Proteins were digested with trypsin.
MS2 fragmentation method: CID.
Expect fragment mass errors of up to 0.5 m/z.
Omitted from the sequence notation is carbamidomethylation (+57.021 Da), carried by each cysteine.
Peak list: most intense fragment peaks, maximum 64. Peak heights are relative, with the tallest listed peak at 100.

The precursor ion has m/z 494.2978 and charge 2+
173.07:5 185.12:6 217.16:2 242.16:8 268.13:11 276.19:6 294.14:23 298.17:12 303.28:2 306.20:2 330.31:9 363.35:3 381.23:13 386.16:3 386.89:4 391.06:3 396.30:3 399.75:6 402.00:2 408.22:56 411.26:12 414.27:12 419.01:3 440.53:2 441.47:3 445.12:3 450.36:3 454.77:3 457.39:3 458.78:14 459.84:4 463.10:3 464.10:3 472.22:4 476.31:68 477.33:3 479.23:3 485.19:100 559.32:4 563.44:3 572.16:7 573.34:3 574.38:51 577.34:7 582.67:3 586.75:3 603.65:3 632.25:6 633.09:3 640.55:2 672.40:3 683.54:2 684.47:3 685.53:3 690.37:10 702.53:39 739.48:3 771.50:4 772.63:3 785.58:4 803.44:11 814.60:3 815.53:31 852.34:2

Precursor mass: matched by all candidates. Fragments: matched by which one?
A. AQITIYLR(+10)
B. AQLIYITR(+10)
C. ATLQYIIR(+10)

Choice C (ATLQYIIR(+10)). b and y ions with a match: 7 for A, 5 for B and 13 for C.

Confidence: near certain, 99%
Identified fragments: b2+ 173.07, y1+ 185.12, b3-H2O+ 268.13, y2+ 298.17, b4-H2O+ 396.30, y6++ 408.22, y3+ 411.26, b4+ 414.27, y7++ 458.78, prec-H2O++ 485.19, b5-H2O+ 559.32, y4+ 574.38, b5+ 577.34, b6-H2O+ 672.40, b6+ 690.37, y5+ 702.53, b7+ 803.44, y6+ 815.53